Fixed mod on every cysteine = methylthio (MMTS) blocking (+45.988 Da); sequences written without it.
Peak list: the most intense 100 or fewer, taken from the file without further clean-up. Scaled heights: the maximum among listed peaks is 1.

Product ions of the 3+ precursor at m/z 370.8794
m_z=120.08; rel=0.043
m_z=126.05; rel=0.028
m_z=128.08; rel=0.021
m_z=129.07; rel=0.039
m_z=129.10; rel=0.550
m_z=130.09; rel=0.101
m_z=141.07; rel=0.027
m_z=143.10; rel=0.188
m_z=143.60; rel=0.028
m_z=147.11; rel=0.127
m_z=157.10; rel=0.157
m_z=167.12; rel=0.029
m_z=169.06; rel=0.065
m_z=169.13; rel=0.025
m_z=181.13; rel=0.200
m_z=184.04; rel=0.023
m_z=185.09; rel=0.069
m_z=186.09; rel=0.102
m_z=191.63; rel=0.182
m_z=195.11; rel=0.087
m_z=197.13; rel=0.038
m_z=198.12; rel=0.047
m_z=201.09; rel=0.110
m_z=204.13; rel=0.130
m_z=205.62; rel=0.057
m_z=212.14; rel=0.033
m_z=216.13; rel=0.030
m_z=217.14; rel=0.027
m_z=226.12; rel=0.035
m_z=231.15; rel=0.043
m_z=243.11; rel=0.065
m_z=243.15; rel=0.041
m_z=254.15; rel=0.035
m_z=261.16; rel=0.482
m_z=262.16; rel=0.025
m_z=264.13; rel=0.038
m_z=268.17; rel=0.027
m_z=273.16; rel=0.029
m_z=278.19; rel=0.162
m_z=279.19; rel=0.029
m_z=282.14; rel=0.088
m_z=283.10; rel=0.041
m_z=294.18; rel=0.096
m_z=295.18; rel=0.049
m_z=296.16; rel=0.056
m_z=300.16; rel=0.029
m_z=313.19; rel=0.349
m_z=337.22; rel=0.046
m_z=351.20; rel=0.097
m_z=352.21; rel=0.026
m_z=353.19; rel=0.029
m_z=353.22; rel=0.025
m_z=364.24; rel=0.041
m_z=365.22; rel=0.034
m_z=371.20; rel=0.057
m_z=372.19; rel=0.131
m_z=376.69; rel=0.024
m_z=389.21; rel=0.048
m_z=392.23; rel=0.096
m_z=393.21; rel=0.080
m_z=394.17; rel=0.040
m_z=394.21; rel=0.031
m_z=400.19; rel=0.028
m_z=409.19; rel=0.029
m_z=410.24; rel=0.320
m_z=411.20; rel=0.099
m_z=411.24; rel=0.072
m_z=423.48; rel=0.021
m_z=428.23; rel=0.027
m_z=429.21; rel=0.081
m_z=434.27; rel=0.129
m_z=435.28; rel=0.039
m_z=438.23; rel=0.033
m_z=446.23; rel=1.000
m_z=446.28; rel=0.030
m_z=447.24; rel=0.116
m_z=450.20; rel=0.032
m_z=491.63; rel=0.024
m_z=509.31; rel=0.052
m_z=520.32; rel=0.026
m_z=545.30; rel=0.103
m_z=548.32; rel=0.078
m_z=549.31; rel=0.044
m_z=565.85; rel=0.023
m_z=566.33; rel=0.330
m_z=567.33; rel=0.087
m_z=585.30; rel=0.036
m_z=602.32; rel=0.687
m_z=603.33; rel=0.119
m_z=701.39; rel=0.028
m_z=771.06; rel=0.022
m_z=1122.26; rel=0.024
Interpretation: KSPPVGVGQGGK (firm)
Chemical formula: C48H83N15O15
Calculated mass: 1109.6193 Da
Precursor error: -2.6 ppm
Backbone bonds with an ion: 10 of 11
Measured neutral mass: 1109.616 Da
Labelled peaks:
y5+ 446.23
y7+ 602.32
y1-H2O+ 129.10
y3+ 261.16
b3+ 313.19
b6+ 566.33
b4+ 410.24
b3++ 157.10
y2+ 204.13
y1+ 147.11
y7+ isotope 603.33
y5+ isotope 447.24
y6+ 545.30
int(GQ) 186.09
y1-NH3+ 130.09
y8++ 351.20
int(PPV) 294.18
b4-H2O+ 392.23
int(SPP) 282.14
b6+ isotope 567.33
y4++ 195.11
y5-NH3+ 429.21
b4-NH3+ 393.21
b6-H2O+ 548.32
b4+ isotope 411.24
int(SP) 185.09
int(GQG) 243.11
y4-H2O+ 371.20
b4++ 205.62
b3-NH3+ 296.16
b5+ 509.31
b3-H2O+ 295.18
y4+ 389.21
b2-H2O+ 198.12
b6-NH3+ 549.31
y3-H2O+ 243.15
int(SPP-H2O) 264.13
int(PV) 197.13
y7-NH3+ 585.30
int(PVG) 254.15
b2+ 216.13
y6++ 273.16
y8+ 701.39
y3+ isotope 262.16
int(PV-CO) 169.13
int(PVGV) 353.22

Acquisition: The sample comes from Marchantia polymorpha. Digested with trypsin. Tandem mass spectra were obtained on Orbitrap Exploris 480 by means of HCD fragmentation.